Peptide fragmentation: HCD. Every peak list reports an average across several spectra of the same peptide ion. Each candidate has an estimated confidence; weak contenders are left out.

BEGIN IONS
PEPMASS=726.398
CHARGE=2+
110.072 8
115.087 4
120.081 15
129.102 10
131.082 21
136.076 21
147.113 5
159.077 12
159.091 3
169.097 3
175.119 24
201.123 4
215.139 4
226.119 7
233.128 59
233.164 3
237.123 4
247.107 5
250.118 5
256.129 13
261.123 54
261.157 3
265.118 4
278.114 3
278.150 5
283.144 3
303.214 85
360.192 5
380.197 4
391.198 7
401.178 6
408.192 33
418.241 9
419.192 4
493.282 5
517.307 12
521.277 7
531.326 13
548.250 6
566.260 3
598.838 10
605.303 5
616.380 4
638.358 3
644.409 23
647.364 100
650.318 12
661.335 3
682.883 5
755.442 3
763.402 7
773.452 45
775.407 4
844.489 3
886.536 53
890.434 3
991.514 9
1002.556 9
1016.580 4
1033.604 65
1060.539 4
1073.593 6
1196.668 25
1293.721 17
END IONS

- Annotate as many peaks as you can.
  120.081 (immonium F) | 131.082 (a2) | 136.076 (immonium Y) | 159.077 (b2) | 169.097 (int AP) | 175.119 (y1) | 233.128 (int PY-CO) | 233.164 (int FL-CO) | 256.129 (b3) | 261.123 (int PY) | 261.157 (int FL) | 303.214 (y2) | 391.198 (a4) | 401.178 (b4-H2O) | 408.192 (int PYF) | 418.241 (y3) | 419.192 (b4) | 517.307 (y8(2+)) | 521.277 (int PYFL) | 531.326 (y4) | 548.250 (b5-H2O) | 566.260 (b5) | 598.838 (y9(2+)) | 638.358 (y10-H2O(2+)) | 644.409 (y5) | 647.364 (y10(2+)) | 650.318 (int PYFLE) | 661.335 (b6-H2O) | 682.883 (y11(2+)) | 755.442 (y6-H2O) | 763.402 (int PYFLEI) | 773.452 (y6) | 886.536 (y7) | 1033.604 (y8) | 1196.668 (y9) | 1293.721 (y10)

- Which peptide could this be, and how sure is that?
  SAPYFLEILDKR - confident, 99%

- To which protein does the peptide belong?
  Sugar phosphatase YidA (yidA, P0A8Y5), residues 183 to 194.

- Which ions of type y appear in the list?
  y1, y2, y3, y4, y5, y6, y7, y8, y9, y10 and y11.

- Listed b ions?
  b2, b3, b4 and b5.